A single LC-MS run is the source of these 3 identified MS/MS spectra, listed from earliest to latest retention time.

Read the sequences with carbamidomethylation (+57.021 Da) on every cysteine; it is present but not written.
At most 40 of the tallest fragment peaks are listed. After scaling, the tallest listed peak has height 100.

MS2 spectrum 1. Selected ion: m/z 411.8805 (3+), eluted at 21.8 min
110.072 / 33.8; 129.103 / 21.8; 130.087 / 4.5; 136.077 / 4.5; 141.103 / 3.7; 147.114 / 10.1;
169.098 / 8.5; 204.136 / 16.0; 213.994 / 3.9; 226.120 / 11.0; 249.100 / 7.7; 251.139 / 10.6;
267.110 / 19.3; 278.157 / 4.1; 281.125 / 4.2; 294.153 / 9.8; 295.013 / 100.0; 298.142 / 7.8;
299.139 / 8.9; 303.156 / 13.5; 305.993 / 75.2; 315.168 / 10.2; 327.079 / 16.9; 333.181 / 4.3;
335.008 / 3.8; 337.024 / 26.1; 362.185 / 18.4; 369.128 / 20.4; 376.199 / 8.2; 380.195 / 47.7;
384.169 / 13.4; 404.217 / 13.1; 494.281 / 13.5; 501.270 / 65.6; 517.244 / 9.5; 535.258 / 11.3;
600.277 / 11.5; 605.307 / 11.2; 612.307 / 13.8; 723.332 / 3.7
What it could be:
1. EHLPQQPAEGK, 99%
Bonds covered: 8 of 10; From protein: IQ domain-containing protein N (IQCN, Q9H0B3); Residues: 63-73; Measured neutral mass: 1232.620 Da
Assignments: 110.072 (immonium H); 129.103 (y(1)-H2O); 130.087 (y(1)-NH3); 141.103 (int PA-CO); 147.114 (y(1)); 169.098 (int PA); 204.136 (y(2)); 226.120 (int PQ); 249.100 (b(2)-H2O); 251.139 (y(5)²⁺); 267.110 (b(2)); 294.153 (b(5)-H2O²⁺); 298.142 (int PAE); 303.156 (b(5)²⁺); 315.168 (y(6)²⁺); 333.181 (y(3)); 362.185 (b(3)-H2O); 380.195 (b(3)); 404.217 (y(4)); 501.270 (y(5)); 535.258 (b(10)-H2O²⁺); 605.307 (b(5)); 612.307 (y(6)-NH3)

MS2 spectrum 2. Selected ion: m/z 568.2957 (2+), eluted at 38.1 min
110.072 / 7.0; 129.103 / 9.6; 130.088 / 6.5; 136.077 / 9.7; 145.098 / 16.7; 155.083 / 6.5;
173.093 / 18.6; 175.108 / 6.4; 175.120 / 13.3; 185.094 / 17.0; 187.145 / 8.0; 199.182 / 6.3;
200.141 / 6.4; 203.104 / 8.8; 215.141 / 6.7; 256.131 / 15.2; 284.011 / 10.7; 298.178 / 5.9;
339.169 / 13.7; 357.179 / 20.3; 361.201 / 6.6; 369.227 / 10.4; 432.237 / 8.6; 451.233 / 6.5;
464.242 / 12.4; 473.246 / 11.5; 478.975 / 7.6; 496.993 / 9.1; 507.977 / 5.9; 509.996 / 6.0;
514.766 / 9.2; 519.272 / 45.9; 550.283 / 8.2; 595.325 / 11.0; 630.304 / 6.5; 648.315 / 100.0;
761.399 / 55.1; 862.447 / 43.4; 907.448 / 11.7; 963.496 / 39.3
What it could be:
1. ATTTIQ[Deamidated]SAWR, 99%
Bonds covered: 8 of 9; From protein: IQ domain-containing protein N (IQCN, Q9H0B3); Residues: 975-984; Measured neutral mass: 1134.577 Da
Assignments: 145.098 (a(2)); 155.083 (b(2)-H2O); 173.093 (b(2)); 175.108 (int TT-CO); 175.120 (y(1)); 185.094 (int TT-H2O); 187.145 (int TI-CO); 203.104 (int TT); 215.141 (int TI); 256.131 (b(3)-H2O); 357.179 (b(4)-H2O); 361.201 (y(2)); 432.237 (y(3)); 473.246 (y(8)-H2O²⁺); 519.272 (y(4)); 630.304 (y(5)-H2O); 648.315 (y(5)); 761.399 (y(6)); 862.447 (y(7)); 963.496 (y(8))

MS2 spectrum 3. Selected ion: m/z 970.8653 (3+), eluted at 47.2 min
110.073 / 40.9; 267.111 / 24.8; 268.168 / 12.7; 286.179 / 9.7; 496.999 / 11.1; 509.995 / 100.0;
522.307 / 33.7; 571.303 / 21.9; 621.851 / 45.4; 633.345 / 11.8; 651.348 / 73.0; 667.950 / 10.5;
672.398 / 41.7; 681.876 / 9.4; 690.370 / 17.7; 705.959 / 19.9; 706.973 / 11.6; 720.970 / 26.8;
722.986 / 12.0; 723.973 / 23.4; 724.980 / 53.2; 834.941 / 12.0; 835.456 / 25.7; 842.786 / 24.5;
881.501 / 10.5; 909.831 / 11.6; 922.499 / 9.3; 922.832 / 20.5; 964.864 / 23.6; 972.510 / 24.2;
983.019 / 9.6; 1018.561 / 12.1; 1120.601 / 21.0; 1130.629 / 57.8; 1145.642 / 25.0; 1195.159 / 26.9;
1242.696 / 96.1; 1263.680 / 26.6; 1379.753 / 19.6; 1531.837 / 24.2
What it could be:
1. LATVHEPVVTQWAVHPPAPAHPSLLDK, 90%
Bonds covered: 9 of 26; From protein: IQ domain-containing protein N (IQCN, Q9H0B3); Residues: 20-46; Measured neutral mass: 2909.574 Da
Assignments: 110.073 (immonium H); 267.111 (int HE); 268.168 (b(3)-H2O); 286.179 (b(3)); 522.307 (b(5)); 571.303 (int PPAPAH); 621.851 (y(12)²⁺); 633.345 (b(6)-H2O); 651.348 (b(6)); 672.398 (y(6)); 964.864 (p-H2O³⁺); 983.019 (y(18)²⁺); 1130.629 (y(21)²⁺); 1145.642 (y(11)); 1242.696 (y(12)); 1263.680 (y(23)²⁺); 1379.753 (y(13)); 1531.837 (b(14))

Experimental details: The biological material was derived from Homo sapiens. Proteolysis: trypsin. Fragmentation type: HCD.